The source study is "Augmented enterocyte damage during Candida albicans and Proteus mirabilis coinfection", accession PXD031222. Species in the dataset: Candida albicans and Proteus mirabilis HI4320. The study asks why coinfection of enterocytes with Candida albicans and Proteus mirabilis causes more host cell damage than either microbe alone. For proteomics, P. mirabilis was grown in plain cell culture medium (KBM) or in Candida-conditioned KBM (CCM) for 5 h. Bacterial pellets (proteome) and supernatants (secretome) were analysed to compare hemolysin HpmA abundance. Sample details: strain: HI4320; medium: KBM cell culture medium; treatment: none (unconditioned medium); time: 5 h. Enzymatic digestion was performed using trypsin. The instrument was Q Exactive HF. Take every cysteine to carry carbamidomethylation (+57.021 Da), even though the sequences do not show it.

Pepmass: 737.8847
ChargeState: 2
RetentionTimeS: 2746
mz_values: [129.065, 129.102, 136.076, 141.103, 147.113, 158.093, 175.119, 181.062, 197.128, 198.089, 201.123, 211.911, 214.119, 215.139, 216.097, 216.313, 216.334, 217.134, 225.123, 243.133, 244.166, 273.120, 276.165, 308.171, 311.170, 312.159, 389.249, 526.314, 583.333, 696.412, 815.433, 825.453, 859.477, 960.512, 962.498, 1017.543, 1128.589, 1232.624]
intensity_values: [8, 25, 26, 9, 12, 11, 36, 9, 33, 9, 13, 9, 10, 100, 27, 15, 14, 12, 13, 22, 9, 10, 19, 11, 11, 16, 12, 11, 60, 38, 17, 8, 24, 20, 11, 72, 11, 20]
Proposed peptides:
1. ELSQGTYLGHITR	99%
Molecular formula: C64H103N19O21
Theoretical neutral mass: 1473.7576 Da
Intensity explained: 72%
Cleavages seen: 10 of 12
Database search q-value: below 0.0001
Protein match: tRNA-dihydrouridine(20/20a) synthase (dusA, B4EYI4)
Protein's organism: Proteus mirabilis
Neutral mass: 1473.755 Da
Residues whose order the peaks leave open: E1-L2, S3-Q4
Fragment ions:
a2 215.139
y9 1017.543
y5 583.333
y6 696.412
y1 175.119
SQ internal 216.097
Y immonium 136.076
y7 859.477
b2 243.133
y11 1232.624
y8 960.512
y2 276.165
b3-H2O 312.159
LS internal 201.123
b2-H2O 225.123
y3 389.249
y4 526.314
y1-NH3 158.093
LGH internal 308.171
y10-NH3 1128.589
SQG internal 273.120